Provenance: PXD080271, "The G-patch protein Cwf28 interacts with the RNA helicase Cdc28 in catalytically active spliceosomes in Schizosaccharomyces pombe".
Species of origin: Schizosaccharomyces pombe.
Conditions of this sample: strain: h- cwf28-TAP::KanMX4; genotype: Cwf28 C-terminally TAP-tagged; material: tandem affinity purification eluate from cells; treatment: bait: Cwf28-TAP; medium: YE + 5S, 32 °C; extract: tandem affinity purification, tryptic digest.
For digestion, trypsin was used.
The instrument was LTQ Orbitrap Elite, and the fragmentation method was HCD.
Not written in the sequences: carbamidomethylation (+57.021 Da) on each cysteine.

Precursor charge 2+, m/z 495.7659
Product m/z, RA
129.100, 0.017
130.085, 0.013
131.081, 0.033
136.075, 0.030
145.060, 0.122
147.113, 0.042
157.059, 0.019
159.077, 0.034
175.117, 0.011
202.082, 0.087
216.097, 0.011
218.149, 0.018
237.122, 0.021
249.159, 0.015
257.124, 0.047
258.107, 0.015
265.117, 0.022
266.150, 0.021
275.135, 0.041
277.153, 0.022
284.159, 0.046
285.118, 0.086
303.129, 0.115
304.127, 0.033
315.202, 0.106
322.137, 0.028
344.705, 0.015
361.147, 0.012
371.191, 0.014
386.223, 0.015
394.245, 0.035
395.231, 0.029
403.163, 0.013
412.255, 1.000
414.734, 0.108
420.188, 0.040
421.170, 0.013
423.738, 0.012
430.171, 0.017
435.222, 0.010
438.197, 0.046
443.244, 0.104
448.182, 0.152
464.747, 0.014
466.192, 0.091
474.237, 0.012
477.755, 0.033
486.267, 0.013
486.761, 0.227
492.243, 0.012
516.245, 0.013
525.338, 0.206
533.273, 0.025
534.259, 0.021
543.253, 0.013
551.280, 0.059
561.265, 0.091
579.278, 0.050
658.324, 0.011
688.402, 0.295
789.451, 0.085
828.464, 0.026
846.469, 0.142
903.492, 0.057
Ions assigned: 147.113 -> y1; 218.149 -> y2; 315.202 -> y3; 412.255 -> y4; 525.338 -> y5; 688.402 -> y6; 344.705 -> y6++; 789.451 -> y7; 395.231 -> y7++; 846.469 -> y8; 423.738 -> y8++; 903.492 -> y9; 145.060 -> b2; 202.082 -> b3; 303.129 -> b4; 466.192 -> b5; 579.278 -> b6; 129.100 -> y1-H2O; 130.085 -> y1-NH3; 394.245 -> y4-H2O; 386.223 -> y7-H2O++; 828.464 -> y8-H2O; 414.734 -> y8-H2O++; 443.244 -> y9-H2O++; 285.118 -> b4-H2O; 448.182 -> b5-H2O; 561.265 -> b6-H2O; 658.324 -> b7-H2O; 275.135 -> a4; 438.197 -> a5; 551.280 -> a6; 486.761 -> prec-H2O++; 131.081 -> internal GT-CO; 159.077 -> internal GT; 216.097 -> internal GGT; 237.122 -> internal TY-CO; 249.159 -> internal YI-CO; 265.117 -> internal TY; 266.150 -> internal PPA; 277.153 -> internal YI; 304.127 -> internal GTY-H2O; 322.137 -> internal GTY; 435.222 -> internal GTYI; 136.075 -> imm. Y
Proposed peptide: SGGTYIPPAK
P(correct): 0.99
Mods: none
Calculated mass: 989.5182 Da
Share of listed intensity explained: 90%
Bond coverage: 9 of 9
From protein: Pre-mRNA-splicing factor cwf22 (cwf22, Q9P6R9)